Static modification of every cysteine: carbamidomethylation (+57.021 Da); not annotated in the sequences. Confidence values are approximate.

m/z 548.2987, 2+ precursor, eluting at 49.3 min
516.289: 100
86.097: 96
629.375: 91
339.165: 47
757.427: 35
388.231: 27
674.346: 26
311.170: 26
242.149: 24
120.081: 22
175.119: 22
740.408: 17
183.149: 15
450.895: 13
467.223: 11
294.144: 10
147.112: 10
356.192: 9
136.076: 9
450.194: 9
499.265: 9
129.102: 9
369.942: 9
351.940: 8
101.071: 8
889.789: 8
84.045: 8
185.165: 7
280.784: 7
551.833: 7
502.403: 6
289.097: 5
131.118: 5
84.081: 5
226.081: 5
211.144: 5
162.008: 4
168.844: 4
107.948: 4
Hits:
#1 (pyro)-QNLQIQNVR (confidence 99%)
Modifications: cyclisation to pyroglutamate on the N-terminus | Molecular formula: C46H78N16O15 | Precursor error: -0.4 ppm | Share of listed intensity explained: 73% | Cleavages seen: 6 of 8 | Measured neutral mass: 1094.583 Da | Residues the ladder does not order: Q1-N2, N7-V8
Annotation: 84.045 -> a1; 86.097 -> immonium L/I; 101.071 -> immonium Q; 175.119 -> y1; 226.081 -> b2; 242.149 -> LQ internal; 311.170 -> a3; 339.165 -> b3; 356.192 -> NLQ internal; 388.231 -> y3; 450.194 -> b4-NH3; 467.223 -> b4; 499.265 -> y4-NH3; 516.289 -> y4; 629.375 -> y5; 740.408 -> y6-NH3; 757.427 -> y6

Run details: The sample under study is from Paramecium tetraurelia. Proteins were digested with trypsin. Data were collected on timsTOF Pro 2.